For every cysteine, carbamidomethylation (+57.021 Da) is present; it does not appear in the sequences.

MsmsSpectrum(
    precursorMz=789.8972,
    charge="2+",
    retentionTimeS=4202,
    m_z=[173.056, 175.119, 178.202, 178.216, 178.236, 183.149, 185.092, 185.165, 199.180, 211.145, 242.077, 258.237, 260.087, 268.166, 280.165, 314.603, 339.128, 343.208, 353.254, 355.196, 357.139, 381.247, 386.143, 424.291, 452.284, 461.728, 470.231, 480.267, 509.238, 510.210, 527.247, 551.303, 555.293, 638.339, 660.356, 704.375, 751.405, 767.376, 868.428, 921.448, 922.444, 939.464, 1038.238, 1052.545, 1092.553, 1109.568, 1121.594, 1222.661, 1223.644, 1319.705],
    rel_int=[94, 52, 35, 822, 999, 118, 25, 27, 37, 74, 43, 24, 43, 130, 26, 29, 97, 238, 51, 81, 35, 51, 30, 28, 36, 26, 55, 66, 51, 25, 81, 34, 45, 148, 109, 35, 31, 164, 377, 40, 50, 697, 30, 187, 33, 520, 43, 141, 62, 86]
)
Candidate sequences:
1. [Carbamyl]-ESPLGLATESAHPAR, probability 85%
2. something else, probability 15%
Modified residues: carbamylation on the N-terminus; Elemental formula: C66H107N21O24; Error: +0.0 ppm; Matched intensity: 63%; Bonds covered: 13 of 14; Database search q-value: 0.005; Observed mass: 1577.780 Da; Residues the ladder does not order: P13-A14
Assignments:
  173.056 b1
  175.119 y1
  183.149 PL-CO internal
  185.092 SP internal
  211.145 PL internal
  242.077 b2-H2O
  260.087 b2
  268.166 PLG internal
  339.128 b3-H2O
  343.208 y3
  355.196 SPLG internal
  357.139 b3
  381.247 PLGL internal
  452.284 PLGLA internal
  461.728 y9-NH3^2+
  470.231 b4
  480.267 y4
  509.238 b5-H2O
  527.247 b5
  551.303 y5
  555.293 y11^2+
  638.339 y6
  660.356 y13^2+
  767.376 y7
  868.428 y8
  921.448 y9-H2O
  922.444 y9-NH3
  939.464 y9
  1052.545 y10
  1092.553 y11-NH3
  1109.568 y11
  1222.661 y12
  1319.705 y13

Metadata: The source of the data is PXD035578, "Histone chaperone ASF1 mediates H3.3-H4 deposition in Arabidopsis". The biological material was derived from Arabidopsis thaliana. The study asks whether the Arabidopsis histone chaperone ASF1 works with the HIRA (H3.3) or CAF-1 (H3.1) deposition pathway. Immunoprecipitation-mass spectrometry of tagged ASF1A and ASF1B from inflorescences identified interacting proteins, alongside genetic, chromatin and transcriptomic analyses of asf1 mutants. Recorded for this sample: strain: Col-0; method: IP-MS, 140 min gradient, Orbitrap. Peptides were produced with trypsin as the protease. Precursor fragmentation: HCD.